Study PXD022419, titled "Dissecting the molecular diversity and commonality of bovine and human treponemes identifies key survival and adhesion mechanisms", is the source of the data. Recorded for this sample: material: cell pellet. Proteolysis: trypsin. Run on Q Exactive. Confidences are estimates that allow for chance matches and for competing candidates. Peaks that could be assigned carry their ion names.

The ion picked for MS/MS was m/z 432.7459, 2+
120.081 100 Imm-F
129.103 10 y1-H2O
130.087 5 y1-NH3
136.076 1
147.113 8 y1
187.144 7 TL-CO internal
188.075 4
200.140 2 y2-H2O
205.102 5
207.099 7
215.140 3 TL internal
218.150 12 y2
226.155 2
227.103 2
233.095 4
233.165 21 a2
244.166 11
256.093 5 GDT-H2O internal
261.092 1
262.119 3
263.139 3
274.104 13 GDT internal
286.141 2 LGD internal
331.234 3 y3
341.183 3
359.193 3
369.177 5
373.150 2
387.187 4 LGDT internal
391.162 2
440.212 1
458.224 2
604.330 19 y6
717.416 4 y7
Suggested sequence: FLGDTLAK (99%)
Modified residues: none; Elemental formula: C40H65N9O12; Theoretical neutral mass: 863.4753 Da; Precursor error: +2.3 ppm; Backbone bonds with an ion: 5 of 7; Neutral mass: 863.477 Da